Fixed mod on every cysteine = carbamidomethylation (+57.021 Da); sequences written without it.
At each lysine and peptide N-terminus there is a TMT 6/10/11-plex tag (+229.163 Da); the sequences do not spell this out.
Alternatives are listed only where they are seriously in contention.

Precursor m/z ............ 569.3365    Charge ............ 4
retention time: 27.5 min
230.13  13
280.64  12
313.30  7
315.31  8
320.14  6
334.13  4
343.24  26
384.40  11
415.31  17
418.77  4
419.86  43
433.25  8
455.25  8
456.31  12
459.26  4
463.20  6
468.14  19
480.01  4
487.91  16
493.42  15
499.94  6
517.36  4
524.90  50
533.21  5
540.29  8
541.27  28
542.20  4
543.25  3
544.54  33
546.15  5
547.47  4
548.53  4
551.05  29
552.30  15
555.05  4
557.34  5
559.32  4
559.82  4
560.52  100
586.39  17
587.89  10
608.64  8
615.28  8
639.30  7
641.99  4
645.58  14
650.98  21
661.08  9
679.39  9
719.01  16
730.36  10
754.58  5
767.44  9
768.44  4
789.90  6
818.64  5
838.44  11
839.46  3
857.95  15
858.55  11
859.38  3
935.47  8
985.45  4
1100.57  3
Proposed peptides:
1) GPAIAQAFDAEGKPSK [0.99]
Monoisotopic mass: 2273.2988 Da | Mass error: +7.9 ppm | Bond coverage: 11 of 15 | Source protein: Glycine--tRNA ligase beta subunit (glyS, P67031) | Residues: 74-89 | Neutral mass: 2273.317 Da | Order not fixed by the main ion series: G1-P2, I4-A5, P14-K16
Fragment ions:
384.40  b2+
419.86  b7++
455.25  b3+
487.91  y5++
493.42  b8++
551.05  b9++
560.52  y3+
586.39  b10++
587.89  y7++
641.99  b11-H2O++
645.58  y8++
650.98  b11++
679.39  b12++
719.01  y9++
754.58  y10++
767.44  b6+
768.44  b6+ M+1
818.64  y11++
838.44  b7+
839.46  b7+ M+1
857.95  b13++
1100.57  b9+

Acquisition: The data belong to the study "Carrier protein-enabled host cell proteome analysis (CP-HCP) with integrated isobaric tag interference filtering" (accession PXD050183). The sample was sourced from Escherichia coli. Sample conditions: strain: DH5-alpha; material: cell lysate digest; medium: LB broth. Proteolytic enzyme: trypsin. MS/MS on Orbitrap Fusion, fragmentation by CID. Fragments were measured at unit resolution, so match them within 0.5 m/z.